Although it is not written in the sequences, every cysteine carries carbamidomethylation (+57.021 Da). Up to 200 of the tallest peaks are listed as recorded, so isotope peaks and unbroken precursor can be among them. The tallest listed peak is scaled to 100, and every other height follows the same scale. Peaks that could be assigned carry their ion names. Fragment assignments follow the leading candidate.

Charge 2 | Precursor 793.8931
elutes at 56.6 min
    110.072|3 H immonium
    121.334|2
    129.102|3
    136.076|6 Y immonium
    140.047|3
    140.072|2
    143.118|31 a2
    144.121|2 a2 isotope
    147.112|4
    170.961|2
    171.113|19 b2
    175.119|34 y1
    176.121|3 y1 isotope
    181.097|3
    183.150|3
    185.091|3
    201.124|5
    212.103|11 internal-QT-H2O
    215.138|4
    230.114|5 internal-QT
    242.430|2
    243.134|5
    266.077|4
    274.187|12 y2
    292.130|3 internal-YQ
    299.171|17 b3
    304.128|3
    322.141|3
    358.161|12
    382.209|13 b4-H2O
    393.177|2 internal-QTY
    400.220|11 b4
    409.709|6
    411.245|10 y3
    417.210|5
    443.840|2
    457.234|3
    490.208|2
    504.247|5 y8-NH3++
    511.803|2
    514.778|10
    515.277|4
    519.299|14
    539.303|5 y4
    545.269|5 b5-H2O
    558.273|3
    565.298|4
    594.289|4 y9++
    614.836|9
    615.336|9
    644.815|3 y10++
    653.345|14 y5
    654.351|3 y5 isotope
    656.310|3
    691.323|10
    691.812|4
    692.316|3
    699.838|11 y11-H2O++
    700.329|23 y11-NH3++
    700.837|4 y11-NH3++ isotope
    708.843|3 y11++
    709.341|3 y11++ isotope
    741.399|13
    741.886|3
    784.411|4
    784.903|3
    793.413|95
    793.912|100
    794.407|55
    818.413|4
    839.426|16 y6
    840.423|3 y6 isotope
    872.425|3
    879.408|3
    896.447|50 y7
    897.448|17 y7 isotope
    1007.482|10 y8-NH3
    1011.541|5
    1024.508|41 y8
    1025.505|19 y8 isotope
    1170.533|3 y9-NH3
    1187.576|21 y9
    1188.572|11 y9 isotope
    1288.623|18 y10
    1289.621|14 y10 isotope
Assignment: GIQTYQGWNQHVR, very strong
Molecular formula: C70H103N23O20; Theoretical neutral mass: 1585.7750 Da; Protein: D-serine dehydratase-like domain-containing protein (NEMVEDRAFT_v1g216488, A7SRW6)
Likely also present: IEDVTPIPSDSTRR, charge 2, m/z 793.41; its peaks: b2 243.13, b3 358.16, y4 519.30, b5 558.27, y7 818.41

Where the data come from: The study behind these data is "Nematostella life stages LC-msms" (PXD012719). The sample was sourced from Nematostella vectensis. Enzyme used for proteolysis: trypsin. MS instrument: Q Exactive | fragmentation: HCD.